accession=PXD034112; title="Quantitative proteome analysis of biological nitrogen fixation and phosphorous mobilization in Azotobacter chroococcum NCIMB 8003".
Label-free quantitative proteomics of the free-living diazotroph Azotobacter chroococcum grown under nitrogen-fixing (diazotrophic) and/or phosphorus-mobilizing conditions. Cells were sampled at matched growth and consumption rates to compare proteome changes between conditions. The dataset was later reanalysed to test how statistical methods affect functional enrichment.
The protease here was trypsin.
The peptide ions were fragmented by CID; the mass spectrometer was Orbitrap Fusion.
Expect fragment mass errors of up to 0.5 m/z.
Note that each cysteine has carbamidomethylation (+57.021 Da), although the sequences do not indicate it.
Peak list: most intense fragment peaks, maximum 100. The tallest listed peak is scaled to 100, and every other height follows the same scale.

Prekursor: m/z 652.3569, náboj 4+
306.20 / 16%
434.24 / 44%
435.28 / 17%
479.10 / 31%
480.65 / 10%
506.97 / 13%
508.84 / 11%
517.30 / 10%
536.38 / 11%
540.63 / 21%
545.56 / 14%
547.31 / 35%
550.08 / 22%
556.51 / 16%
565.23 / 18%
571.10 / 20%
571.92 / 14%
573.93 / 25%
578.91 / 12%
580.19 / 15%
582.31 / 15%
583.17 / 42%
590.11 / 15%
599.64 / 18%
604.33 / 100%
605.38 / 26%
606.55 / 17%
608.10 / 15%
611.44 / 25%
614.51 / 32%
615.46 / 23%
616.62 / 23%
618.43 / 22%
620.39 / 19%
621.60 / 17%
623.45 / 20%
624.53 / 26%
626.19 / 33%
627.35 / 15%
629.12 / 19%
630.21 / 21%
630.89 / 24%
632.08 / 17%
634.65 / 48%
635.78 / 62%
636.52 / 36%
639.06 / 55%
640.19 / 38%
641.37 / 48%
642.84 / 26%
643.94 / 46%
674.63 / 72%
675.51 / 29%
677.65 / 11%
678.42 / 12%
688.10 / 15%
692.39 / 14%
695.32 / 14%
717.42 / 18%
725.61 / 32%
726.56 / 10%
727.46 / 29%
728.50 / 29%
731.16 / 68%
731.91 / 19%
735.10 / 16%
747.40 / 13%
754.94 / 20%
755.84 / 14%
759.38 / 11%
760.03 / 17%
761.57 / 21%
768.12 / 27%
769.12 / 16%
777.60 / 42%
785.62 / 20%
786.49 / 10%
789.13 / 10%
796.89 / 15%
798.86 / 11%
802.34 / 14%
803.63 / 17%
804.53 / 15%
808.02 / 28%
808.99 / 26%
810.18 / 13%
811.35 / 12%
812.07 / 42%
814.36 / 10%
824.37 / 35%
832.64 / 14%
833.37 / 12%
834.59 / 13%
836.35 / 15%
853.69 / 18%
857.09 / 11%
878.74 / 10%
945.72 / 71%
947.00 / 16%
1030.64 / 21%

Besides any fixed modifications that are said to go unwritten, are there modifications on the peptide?
No, nothing to report.

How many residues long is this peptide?
A total of 24 residues.

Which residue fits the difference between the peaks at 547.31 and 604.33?
With a residue mass of 57.02, glycine (G) matches the gap of 57.02.

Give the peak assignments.
y2	306.20
y3	434.24
y3 isotope	435.28
y4	547.31
y5	604.33
y5 isotope	605.38
b12++	639.06
b13++	674.63
y6	717.42
b14++	731.16
b15++	759.38
b16++	824.37
y7	832.64
b18++	945.72
b20++	1030.64

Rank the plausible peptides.
VSHRLTDSPAVLAIGEQDLGLQMR
Probability: 0.99